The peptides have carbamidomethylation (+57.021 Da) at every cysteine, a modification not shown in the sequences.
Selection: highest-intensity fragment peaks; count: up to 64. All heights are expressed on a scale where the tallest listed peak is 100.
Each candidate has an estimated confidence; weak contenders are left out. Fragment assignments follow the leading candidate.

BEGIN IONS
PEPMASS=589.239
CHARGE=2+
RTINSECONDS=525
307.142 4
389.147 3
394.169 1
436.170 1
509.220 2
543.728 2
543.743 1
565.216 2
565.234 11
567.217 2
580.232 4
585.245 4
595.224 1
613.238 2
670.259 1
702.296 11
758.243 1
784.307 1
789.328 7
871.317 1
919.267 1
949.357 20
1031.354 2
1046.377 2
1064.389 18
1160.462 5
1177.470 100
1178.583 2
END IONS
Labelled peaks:
precursor	1177.470
y8	949.357
y9	1064.389
y5	565.234
y6	702.296
y7	789.328
precursor-H2O²⁺	580.232
a5	585.245
y2	307.142
b3	389.147
y9-H2O	1046.377
b5	613.238
b9	1031.354
b5-H2O	595.224
b7	784.307
b8²⁺	436.170
y3	394.169
b6	670.259
Sequences that fit:
* IDCSHGNSCK - 99%
Molecular formula: C44H72N16O18S2
Calculated mass: 1176.4652 Da
Share of listed intensity explained: 90%
Cleavages seen: 9 of 9
Protein match: Phospho-2-dehydro-3-deoxyheptonate aldolase (Amuc_0744, B2UQ45)
Organism: Akkermansia muciniphila
Residues whose order the peaks leave open: none

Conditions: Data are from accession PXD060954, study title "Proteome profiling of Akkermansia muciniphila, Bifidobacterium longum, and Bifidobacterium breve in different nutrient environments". Species of origin: Akkermansia muciniphila ATCC BAA-835. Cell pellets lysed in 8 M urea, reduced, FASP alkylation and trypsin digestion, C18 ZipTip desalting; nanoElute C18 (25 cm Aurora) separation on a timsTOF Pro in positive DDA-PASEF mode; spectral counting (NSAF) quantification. Sample conditions: strain: ATCC BAA-835; treatment: monoculture; medium: BHI base medium; material: cell pellet; time: 24 h. The protease here was trypsin. Mass spectrometer used: timsTOF Pro.